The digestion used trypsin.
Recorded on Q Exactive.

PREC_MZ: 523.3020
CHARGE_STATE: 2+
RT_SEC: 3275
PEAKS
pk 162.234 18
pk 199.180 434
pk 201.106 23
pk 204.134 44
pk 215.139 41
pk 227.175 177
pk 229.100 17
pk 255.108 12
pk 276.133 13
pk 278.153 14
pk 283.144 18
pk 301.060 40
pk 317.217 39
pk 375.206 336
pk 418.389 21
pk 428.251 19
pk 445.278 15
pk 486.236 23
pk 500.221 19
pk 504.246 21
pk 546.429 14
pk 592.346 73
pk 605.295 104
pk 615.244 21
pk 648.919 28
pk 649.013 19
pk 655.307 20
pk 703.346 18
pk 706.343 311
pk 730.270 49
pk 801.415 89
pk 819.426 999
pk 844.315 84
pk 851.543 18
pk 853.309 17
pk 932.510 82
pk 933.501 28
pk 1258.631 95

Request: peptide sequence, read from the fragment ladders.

The precursor's neutral mass is 1044.589 Da, given m/z 523.3020 and charge 2+.

Take water plus a proton (19.018) as the start and read the y series from the C-terminus:
y2 278.153: +259.135 = tentatively K + M, order unknown
y3 375.206: +97.053 = P
y4 504.246: +129.040 = E
y5 605.295: +101.049 = T
y6 706.343: +101.048 = T
y7 819.426: +113.083 = L/I
y8 932.510: +113.084 = L/I
End of the y ladder to MH+: 113.09 = L/I

Combined: LLLTTEP<gap 259.135>. These steps give only the mass of each gap. L = Leu or Ile.

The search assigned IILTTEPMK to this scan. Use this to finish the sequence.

The gap of 259.135 is MK, calculated 259.135.
The whole peptide comes to 1044.589 Da, against 1044.589 measured.

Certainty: 0.99
Ion assignments:
m/z 199.18: a2
m/z 201.11: internal-PM-CO
m/z 215.14: internal-LT
m/z 227.18: b2
m/z 229.10: internal-PM
m/z 278.15: y2
m/z 375.21: y3
m/z 486.24: y4-H2O
m/z 504.25: y4
m/z 605.30: y5
m/z 706.34: y6
m/z 801.42: y7-H2O
m/z 819.43: y7
m/z 932.51: y8